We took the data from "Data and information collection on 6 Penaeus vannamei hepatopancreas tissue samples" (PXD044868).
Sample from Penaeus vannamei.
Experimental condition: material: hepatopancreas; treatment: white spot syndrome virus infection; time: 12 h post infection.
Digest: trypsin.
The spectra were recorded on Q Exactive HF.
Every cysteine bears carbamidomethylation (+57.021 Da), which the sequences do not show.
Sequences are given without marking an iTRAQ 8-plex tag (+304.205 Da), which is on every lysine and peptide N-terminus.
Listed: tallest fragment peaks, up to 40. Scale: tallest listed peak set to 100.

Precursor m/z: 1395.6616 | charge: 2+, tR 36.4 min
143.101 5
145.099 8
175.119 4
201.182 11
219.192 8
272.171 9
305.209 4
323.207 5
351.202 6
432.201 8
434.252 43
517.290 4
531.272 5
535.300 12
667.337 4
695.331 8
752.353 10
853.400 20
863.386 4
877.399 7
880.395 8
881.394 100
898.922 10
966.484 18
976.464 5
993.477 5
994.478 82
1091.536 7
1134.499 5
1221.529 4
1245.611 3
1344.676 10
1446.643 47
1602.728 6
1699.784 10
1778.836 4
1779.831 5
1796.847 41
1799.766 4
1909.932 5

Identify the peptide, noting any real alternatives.
ETCGELPPGVPQSGAECSVVCPR
Conf.: 99%

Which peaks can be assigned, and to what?
175.119 is y1; 272.171 is y2; 432.201 is y3; 531.272 is y4; 877.399 is y7; 1134.499 is y10; 1221.529 is y11; 1446.643 is y13; 1602.728 is y15; 1699.784 is y16; 1796.847 is y17; 898.922 is y17²⁺; 1909.932 is y18; 434.252 is b1; 535.300 is b2; 695.331 is b3; 752.353 is b4; 881.394 is b5; 994.478 is b6; 1091.536 is b7; 1245.611 is b9; 1344.676 is b10; 1778.836 is y17-H2O; 517.290 is b2-H2O; 863.386 is b5-H2O; 976.464 is b6-H2O; 667.337 is a3; 853.400 is a5; 966.484 is a6; 351.202 is internal-PPGV; 305.209 is cleaved tag; 1779.831 is y17-H2O isotope

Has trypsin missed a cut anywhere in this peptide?
No site was missed.

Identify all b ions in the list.
b1, b2, b3, b4, b5, b6, b7, b9 and b10.

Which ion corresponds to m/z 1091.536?
For m/z 1091.536, the assignment is b7: the first 7 residues (ETCGELP), charge 1+.